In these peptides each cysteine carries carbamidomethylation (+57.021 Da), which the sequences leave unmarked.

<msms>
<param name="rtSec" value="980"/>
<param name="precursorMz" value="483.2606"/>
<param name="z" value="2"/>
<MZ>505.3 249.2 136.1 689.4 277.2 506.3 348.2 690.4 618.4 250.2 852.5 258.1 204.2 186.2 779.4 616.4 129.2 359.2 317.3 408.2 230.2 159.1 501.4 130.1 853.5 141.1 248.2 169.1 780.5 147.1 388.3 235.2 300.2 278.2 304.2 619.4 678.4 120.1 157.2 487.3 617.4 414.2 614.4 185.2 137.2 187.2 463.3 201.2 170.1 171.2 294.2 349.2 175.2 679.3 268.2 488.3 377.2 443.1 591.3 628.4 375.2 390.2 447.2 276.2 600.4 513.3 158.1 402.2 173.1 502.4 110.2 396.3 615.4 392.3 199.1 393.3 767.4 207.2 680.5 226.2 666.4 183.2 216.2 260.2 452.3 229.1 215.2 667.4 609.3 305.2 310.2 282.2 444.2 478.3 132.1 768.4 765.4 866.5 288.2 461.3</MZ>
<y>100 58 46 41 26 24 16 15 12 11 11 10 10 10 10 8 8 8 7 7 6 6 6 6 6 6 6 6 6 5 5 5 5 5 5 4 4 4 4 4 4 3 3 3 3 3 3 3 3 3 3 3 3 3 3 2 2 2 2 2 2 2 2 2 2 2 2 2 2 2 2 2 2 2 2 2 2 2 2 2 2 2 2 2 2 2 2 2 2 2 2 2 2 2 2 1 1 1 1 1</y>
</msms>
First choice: LYAIPCTK
Est. probability: 99%
PTMs: only the fixed ones; Theoretical neutral mass: 964.5052 Da; Matched intensity: 60%; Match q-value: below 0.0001; From protein: Aminotransferase class I and II (Nmar_1557, A9A5X5); Position in protein: 123-130; Taxon: Nitrosopumilus maritimus; Order not fixed by the main ion series: none
Peak annotations:
- y1-H2O, 129.2
- immonium Y, 136.1
- y1, 147.1
- y2-H2O, 230.2
- y2, 248.2
- a2, 249.2
- b2, 277.2
- b3, 348.2
- y3-H2O, 390.2
- y3, 408.2
- y4-H2O, 487.3
- y4, 505.3
- y4 isotope, 506.3
- y5-H2O, 600.4
- y5, 618.4
- y5 isotope, 619.4
- y6, 689.4
- y6 isotope, 690.4
- y7, 852.5
- y7 isotope, 853.5

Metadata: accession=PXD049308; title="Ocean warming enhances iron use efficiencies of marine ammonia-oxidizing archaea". The sample originates from Nitrosopumilus maritimus SCM1. Experimental condition: strain: SCM1; material: whole cells; medium: trace metal clean medium with 1 mM ammonia. Enzymatic digestion was performed using trypsin. Data acquired on Orbitrap Fusion. Fragment tolerance: 0.5 m/z.